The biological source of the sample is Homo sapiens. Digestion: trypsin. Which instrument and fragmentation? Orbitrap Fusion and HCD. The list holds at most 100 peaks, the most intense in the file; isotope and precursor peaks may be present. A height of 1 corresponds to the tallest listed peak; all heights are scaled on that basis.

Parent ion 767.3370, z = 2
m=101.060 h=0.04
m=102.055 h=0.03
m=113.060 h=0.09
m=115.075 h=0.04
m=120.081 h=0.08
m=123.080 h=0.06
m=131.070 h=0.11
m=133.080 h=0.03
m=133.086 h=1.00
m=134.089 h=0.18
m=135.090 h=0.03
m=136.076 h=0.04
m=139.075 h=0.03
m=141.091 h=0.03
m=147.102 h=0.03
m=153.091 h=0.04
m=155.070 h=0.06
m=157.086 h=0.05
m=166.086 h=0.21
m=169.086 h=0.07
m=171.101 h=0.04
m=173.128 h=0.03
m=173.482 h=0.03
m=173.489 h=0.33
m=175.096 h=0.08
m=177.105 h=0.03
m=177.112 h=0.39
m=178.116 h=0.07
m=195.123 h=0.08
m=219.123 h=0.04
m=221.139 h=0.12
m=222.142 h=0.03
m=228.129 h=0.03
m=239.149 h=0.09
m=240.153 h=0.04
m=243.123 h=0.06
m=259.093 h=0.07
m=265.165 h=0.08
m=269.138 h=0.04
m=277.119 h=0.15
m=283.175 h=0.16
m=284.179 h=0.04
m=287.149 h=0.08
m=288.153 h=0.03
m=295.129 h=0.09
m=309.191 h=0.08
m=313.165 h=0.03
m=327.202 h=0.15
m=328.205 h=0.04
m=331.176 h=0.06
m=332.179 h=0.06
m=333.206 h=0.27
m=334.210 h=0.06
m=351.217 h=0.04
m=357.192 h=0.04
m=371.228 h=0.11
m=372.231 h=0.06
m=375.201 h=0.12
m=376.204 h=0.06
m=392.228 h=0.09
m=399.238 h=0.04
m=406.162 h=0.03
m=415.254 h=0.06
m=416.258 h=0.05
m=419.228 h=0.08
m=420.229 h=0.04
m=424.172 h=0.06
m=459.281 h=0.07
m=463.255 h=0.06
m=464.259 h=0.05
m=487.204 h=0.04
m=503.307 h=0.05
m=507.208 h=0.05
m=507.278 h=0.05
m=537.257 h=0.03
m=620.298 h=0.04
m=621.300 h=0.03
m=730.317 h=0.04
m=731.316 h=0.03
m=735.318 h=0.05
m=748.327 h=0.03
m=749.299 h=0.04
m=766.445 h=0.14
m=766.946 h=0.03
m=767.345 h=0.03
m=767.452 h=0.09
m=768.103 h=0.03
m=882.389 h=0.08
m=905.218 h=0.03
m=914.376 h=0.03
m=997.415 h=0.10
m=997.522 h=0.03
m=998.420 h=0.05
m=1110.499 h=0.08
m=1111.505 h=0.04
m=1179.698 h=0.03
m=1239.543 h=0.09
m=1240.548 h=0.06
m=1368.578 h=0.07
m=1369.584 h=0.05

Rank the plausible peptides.
LYDDIDFDIEEF, probability 99%

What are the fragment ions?
y(1) 166.086, y(2) 295.129, y(3) 424.172, y(4) 537.257, y(7) 914.376, b(4) 507.208, b(5) 620.298, b(6) 735.318, b(7) 882.389, b(8) 997.415, b(9) 1110.499, b(10) 1239.543, b(11) 1368.578, y(2)-18 277.119, y(3)-18 406.162, imm. E 102.055, imm. F 120.081, imm. Y 136.076, b(5) iso1 621.300, b(8) iso1 998.420, b(9) iso1 1111.505, b(10) iso1 1240.548, b(11) iso1 1369.584

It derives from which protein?
Cytosolic non-specific dipeptidase (CNDP2, Q96KP4), residues 276 to 287.

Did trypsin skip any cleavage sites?
Missed sites: 0.

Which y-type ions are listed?
y1, y2, y3, y4 and y7.

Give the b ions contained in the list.
b4, b5, b6, b7, b8, b9, b10 and b11.